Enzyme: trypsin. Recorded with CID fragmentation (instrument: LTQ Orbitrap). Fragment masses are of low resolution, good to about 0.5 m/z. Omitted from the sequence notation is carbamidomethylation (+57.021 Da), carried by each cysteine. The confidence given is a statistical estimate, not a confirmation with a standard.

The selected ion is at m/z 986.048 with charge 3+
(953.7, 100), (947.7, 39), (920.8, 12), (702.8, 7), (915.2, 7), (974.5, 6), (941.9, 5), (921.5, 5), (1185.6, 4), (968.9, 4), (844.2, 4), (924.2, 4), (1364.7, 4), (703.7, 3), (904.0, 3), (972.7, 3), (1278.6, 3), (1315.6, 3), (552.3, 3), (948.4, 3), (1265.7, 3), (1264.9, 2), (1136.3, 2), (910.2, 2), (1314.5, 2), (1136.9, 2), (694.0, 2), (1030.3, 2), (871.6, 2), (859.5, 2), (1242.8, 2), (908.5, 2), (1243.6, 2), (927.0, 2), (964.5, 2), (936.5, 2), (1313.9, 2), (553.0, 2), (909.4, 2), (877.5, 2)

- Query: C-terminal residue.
  R = arginine.

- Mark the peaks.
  [(953.7, "parent-H3PO4+++"), (947.7, "y10+"), (702.8, "y14++"), (1185.6, "y21++"), (924.2, "y18-H3PO4++"), (1364.7, "y25++"), (1278.6, "y23++"), (1315.6, "y25-H3PO4++"), (552.3, "y11++"), (910.2, "y25+++")]

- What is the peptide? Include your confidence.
  NNTAADT(ph)EDEES(ph)DGEDRGGGTSGSLRR
Estimated probability: 0.85
Close rivals: something unlisted, probability 0.15